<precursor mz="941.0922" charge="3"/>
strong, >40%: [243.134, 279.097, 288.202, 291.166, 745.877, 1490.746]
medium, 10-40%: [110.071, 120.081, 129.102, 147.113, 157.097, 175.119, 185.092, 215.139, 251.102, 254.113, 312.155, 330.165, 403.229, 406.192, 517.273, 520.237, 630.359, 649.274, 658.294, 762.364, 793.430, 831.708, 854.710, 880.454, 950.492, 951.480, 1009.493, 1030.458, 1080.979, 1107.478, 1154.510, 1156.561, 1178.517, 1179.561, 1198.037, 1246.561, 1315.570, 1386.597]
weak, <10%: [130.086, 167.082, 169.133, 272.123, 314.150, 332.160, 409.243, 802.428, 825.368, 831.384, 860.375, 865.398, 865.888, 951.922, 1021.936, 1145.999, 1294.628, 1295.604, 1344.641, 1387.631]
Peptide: LESPSFTGTGDTEIAHATEDLENN(deam)GSK, probability 99%
PTMs: deamidation on N24; Molecular formula: C117H181N31O50; Intensity explained: 51%; Cleavages seen: 17 of 26; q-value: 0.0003; Species: Homo sapiens; Measured neutral mass: 2820.255 Da
Assigned peaks: 110.071 immonium H; 120.081 immonium F; 129.102 y1-18; 130.086 y1-17; 147.113 y1; 157.097 SP-28 internal; 167.082 SP-18 internal; 185.092 SP internal; 215.139 a2; 243.134 b2; 254.113 SPS-18 internal; 272.123 SPS internal; 291.166 y3; 312.155 b3-18; 314.150 PSF-18 internal; 330.165 b3; 332.160 PSF internal; 406.192 y4; 520.237 y5; 649.274 y6; 658.294 y12^2; 762.364 b7; 865.398 y16^2; 1021.936 y20-17^2; 1030.458 b20^2; 1080.979 y21^2; 1107.478 y10; 1145.999 y22-17^2; 1154.510 y22^2; 1178.517 y11; 1198.037 y23^2; 1246.561 y24^2; 1315.570 y12; 1386.597 y13

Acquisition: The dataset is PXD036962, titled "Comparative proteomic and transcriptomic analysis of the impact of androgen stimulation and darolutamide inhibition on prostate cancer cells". Derived from Homo sapiens. Enzyme used for proteolysis: trypsin. How were the spectra acquired? On Q Exactive Plus, using HCD.